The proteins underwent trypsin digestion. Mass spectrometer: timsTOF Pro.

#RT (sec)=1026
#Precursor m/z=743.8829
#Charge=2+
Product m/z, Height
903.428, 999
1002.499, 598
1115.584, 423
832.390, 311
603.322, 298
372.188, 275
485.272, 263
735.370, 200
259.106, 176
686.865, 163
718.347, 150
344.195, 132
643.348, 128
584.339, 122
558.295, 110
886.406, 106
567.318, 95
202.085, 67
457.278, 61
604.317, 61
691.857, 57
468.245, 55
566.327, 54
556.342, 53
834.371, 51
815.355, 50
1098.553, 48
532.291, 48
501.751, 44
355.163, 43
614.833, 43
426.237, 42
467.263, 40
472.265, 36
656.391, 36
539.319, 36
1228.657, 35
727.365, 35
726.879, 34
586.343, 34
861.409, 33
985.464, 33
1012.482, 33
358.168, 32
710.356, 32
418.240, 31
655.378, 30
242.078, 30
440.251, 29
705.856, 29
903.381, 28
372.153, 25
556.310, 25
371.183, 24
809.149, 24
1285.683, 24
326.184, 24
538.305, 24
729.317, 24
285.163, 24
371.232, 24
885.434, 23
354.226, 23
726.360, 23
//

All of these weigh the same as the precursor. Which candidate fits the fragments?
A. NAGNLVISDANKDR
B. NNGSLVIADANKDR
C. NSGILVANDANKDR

C, NSGILVANDANKDR.

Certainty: confident, 99%
Matched peaks:
| m/z | ion |
|---|---|
| 418.240 | y_3 |
| 532.291 | y_4 |
| 603.322 | y_5 |
| 718.347 | y_6 |
| 832.390 | y_7 |
| 903.428 | y_8 |
| 1002.499 | y_9 |
| 501.751 | y_9 2+ |
| 1115.584 | y_10 |
| 558.295 | y_10 2+ |
| 1228.657 | y_11 |
| 614.833 | y_11 2+ |
| 1285.683 | y_12 |
| 643.348 | y_12 2+ |
| 686.865 | y_13 2+ |
| 202.085 | b_2 |
| 259.106 | b_3 |
| 372.188 | b_4 |
| 485.272 | b_5 |
| 584.339 | b_6 |
| 655.378 | b_7 |
| 815.355 | y_7-NH3 |
| 886.406 | y_8-NH3 |
| 985.464 | y_9-NH3 |
| 1098.553 | y_10-NH3 |
| 242.078 | b_3-NH3 |
| 355.163 | b_4-NH3 |
| 467.263 | b_5-H2O |
| 468.245 | b_5-NH3 |
| 566.327 | b_6-H2O |
| 567.318 | b_6-NH3 |
| 344.195 | a_4 |
| 457.278 | a_5 |
| 556.342 | a_6 |
| 735.370 | p-NH3 2+ |
| 371.232 | internal SGIL |
| 372.153 | internal ANDA |